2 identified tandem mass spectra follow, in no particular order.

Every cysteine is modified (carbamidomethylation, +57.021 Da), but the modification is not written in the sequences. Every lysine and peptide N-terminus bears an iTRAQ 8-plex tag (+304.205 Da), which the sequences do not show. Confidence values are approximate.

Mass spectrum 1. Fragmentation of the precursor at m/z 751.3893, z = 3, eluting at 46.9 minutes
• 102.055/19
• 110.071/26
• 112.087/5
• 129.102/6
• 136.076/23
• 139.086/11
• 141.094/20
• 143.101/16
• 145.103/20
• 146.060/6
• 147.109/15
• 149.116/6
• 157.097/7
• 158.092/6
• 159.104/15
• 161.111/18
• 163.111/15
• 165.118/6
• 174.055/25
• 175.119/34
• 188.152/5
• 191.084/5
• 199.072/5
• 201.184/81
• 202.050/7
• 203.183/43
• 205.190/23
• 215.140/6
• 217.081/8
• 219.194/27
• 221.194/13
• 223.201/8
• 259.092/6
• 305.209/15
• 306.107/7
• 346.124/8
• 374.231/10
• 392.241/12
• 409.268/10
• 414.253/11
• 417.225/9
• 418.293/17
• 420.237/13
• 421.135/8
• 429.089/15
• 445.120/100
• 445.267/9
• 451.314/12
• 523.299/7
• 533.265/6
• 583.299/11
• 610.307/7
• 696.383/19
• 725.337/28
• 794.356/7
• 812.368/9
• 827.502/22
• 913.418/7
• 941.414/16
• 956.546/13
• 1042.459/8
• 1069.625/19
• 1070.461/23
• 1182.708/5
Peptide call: SW(+31.99)DSEEILEGYKR - 0.90
PTMs: dioxidation on W2
Intensity explained: 30%
Backbone bonds with an ion: 10 of 12
Peak identities:
  102.055 imm(E)
  112.087 imm(R-NH3)
  136.076 imm(Y)
  158.092 y1-NH3
  175.119 y1
  305.209 intact tag
  346.124 int SEE
  392.241 b1
  414.253 y4 2+
  421.135 int W(+31.99)DS
  610.307 b2
  725.337 b3
  794.356 b4-H2O
  812.368 b4
  827.502 y4
  913.418 a5
  941.414 b5
  956.546 y5
  1042.459 a6
  1069.625 y6
  1070.461 b6
  1182.708 y7

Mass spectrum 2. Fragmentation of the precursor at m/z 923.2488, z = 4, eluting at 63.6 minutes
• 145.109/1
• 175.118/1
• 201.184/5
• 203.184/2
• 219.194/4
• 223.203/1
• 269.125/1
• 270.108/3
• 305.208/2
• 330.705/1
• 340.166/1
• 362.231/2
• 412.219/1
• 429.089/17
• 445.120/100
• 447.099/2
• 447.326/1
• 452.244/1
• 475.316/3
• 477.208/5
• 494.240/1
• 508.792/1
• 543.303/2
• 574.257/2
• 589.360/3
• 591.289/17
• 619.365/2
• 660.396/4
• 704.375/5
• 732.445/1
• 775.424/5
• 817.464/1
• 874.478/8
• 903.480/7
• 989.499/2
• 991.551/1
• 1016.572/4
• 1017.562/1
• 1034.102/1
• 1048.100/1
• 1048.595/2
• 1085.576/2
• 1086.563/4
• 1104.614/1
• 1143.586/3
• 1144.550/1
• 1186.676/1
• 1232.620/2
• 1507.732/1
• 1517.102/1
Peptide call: GLNADQLSM(+15.99)LGEKLLGPNAGPDGLIPW(+31.99)TR - 0.85
PTMs: oxidation on M9 and dioxidation on W27
Intensity explained: 40%
Backbone bonds with an ion: 19 of 28
Peak identities:
  175.118 y1
  269.125 int GPN
  270.108 int GPD
  305.208 intact tag
  340.166 int GPNA
  362.231 b1
  447.326 a2
  475.316 b2
  477.208 y3-NH3
  494.240 y3
  574.257 y4-NH3
  589.360 b3
  591.289 y4
  619.365 int GEK
  660.396 b4
  704.375 y5
  775.424 b5
  817.464 y6
  874.478 y7
  903.480 b6
  989.499 y8
  991.551 b13 2+
  1016.572 b7
  1017.562 b7 iso1
  1048.100 b14 2+
  1048.595 b14 2+ iso1
  1085.576 b8-H2O
  1086.563 y9
  1104.614 b15 2+
  1143.586 y10
  1232.620 b9-H2O

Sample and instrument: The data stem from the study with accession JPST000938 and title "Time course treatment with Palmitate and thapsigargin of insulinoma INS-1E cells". The sample was taken from Rattus rattus. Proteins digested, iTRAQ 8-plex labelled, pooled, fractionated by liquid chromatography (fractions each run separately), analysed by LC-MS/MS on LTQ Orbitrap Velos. Experimental condition: material: INS-1E insulinoma cells; strain: INS-1E. The protease here was trypsin. Instrument: LTQ Orbitrap Velos (fragmentation by HCD).